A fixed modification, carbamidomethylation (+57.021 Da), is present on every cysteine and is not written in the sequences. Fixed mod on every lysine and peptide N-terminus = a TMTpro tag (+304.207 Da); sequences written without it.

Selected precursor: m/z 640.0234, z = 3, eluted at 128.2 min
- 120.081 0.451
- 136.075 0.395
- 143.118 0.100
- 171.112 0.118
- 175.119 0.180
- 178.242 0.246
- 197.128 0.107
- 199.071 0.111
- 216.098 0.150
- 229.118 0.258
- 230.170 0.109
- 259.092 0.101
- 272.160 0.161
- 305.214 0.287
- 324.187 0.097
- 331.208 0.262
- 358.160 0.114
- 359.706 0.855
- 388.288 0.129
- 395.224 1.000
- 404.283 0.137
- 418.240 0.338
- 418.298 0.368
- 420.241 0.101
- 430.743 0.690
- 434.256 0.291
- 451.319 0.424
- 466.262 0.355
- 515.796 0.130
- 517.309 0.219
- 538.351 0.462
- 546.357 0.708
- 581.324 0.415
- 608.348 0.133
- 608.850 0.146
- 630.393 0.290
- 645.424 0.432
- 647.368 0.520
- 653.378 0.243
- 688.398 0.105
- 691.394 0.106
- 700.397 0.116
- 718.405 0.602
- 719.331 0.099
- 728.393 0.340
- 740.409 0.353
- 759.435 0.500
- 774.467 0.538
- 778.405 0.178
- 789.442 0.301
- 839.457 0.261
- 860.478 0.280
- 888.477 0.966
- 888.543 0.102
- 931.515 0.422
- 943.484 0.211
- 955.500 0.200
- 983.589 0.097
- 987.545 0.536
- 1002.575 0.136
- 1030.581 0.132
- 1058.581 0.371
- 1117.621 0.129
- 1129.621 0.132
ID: VGGEAAAAVEELVSGVR (0.99)
Mods: only the fixed ones | Chemical formula: C76[13C]7H141N21[15N]2O28 | Monoisotopic mass: 1917.0492 Da | Error: -0.4 ppm | Matched intensity: 36% | Bonds covered: 13 of 16 | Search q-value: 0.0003 | Precursor neutral mass: 1917.048 Da
Peak assignments:
- 120.081 0.451 = ?
- 136.075 0.395 = ?
- 143.118 0.100 = ?
- 171.112 0.118 = ?
- 175.119 0.180 = y1
- 178.242 0.246 = ?
- 197.128 0.107 = ?
- 199.071 0.111 = ?
- 216.098 0.150 = ?
- 229.118 0.258 = ?
- 230.170 0.109 = ?
- 259.092 0.101 = ?
- 272.160 0.161 = ?
- 305.214 0.287 = cleaved tag
- 324.187 0.097 = ?
- 331.208 0.262 = y3
- 358.160 0.114 = int(VEE)
- 359.706 0.855 = ?
- 388.288 0.129 = ?
- 395.224 1.000 = ?
- 404.283 0.137 = b1
- 418.240 0.338 = y4
- 418.298 0.368 = ?
- 420.241 0.101 = ?
- 430.743 0.690 = ?
- 434.256 0.291 = ?
- 451.319 0.424 = ?
- 466.262 0.355 = ?
- 515.796 0.130 = ?
- 517.309 0.219 = y5
- 538.351 0.462 = ?
- 546.357 0.708 = ?
- 581.324 0.415 = ?
- 608.348 0.133 = ?
- 608.850 0.146 = ?
- 630.393 0.290 = y6
- 645.424 0.432 = ?
- 647.368 0.520 = b4
- 653.378 0.243 = ?
- 688.398 0.105 = ?
- 691.394 0.106 = ?
- 700.397 0.116 = b5-H2O
- 718.405 0.602 = b5
- 719.331 0.099 = ?
- 728.393 0.340 = ?
- 740.409 0.353 = ?
- 759.435 0.500 = y7
- 774.467 0.538 = ?
- 778.405 0.178 = ?
- 789.442 0.301 = b6
- 839.457 0.261 = ?
- 860.478 0.280 = b7
- 888.477 0.966 = y8
- 888.543 0.102 = ?
- 931.515 0.422 = b8
- 943.484 0.211 = ?
- 955.500 0.200 = ?
- 983.589 0.097 = ?
- 987.545 0.536 = y9
- 1002.575 0.136 = ?
- 1030.581 0.132 = b9
- 1058.581 0.371 = y10
- 1117.621 0.129 = ?
- 1129.621 0.132 = y11

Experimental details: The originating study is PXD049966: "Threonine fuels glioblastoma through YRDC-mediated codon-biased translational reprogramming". Source species: Homo sapiens. Sample conditions: strain: GSC456; material: glioblastoma stem cells; health: glioblastoma; fraction: 04. Protein cleavage by trypsin. Instrument used: Orbitrap Fusion Lumos. Fragmentation used: HCD.